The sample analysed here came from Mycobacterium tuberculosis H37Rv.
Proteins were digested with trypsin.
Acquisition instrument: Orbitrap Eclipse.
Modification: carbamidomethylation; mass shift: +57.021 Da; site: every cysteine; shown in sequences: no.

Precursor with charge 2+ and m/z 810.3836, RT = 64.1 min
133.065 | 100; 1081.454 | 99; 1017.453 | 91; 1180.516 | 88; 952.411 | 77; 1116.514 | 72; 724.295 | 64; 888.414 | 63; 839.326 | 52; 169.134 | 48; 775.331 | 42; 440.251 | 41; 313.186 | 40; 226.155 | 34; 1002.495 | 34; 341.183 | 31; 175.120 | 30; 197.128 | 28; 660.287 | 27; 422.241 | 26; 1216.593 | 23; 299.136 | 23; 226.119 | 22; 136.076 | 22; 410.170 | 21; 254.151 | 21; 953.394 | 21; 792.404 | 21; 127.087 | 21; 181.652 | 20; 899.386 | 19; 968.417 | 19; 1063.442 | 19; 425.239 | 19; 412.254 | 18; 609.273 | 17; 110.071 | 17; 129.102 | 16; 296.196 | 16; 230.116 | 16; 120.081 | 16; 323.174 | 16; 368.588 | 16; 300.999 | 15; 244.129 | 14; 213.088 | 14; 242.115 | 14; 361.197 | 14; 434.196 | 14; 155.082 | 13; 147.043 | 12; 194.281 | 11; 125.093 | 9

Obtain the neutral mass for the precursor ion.
It comes to 1618.753 Da, via (m/z − 1.00728) × 2.

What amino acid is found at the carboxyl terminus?
Arginine, i.e. R.

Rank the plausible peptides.
VSGPVVELDGDEM(+15.99)TR
Confidence in the match: 99%
Not ruled out: -

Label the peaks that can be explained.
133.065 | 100 none; 1081.454 | 99 y9; 1017.453 | 91 y9-CH4SO; 1180.516 | 88 y10; 952.411 | 77 y8; 1116.514 | 72 y10-CH4SO; 724.295 | 64 y6; 888.414 | 63 none; 839.326 | 52 y7; 169.134 | 48 none; 775.331 | 42 none; 440.251 | 41 b5; 313.186 | 40 a4; 226.155 | 34 none; 1002.495 | 34 none; 341.183 | 31 b4; 175.120 | 30 y1; 197.128 | 28 none; 660.287 | 27 none; 422.241 | 26 b5-H2O; 1216.593 | 23 none; 299.136 | 23 none; 226.119 | 22 b3-H2O; 136.076 | 22 none; 410.170 | 21 none; 254.151 | 21 int(GPV); 953.394 | 21 none; 792.404 | 21 none; 127.087 | 21 none; 181.652 | 20 none; 899.386 | 19 none; 968.417 | 19 none; 1063.442 | 19 y9-H2O; 425.239 | 19 int(PVVE); 412.254 | 18 a5; 609.273 | 17 none; 110.071 | 17 none; 129.102 | 16 none; 296.196 | 16 int(PVV); 230.116 | 16 none; 120.081 | 16 none; 323.174 | 16 b4-H2O; 368.588 | 16 none; 300.999 | 15 none; 244.129 | 14 b3; 213.088 | 14 none; 242.115 | 14 int(SGP); 361.197 | 14 none; 434.196 | 14 none; 155.082 | 13 none; 147.043 | 12 none; 194.281 | 11 none; 125.093 | 9 none

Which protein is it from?
Isocitrate dehydrogenase [NADP] 1 (icd-1, P9WKL1), residues 9 to 23.

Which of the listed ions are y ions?
y1, y6, y7, y8, y9 and y10.

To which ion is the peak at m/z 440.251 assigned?
That peak, m/z 440.251, is b5: the first 5 residues (VSGPV), charge 1+.

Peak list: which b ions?
b3, b4 and b5.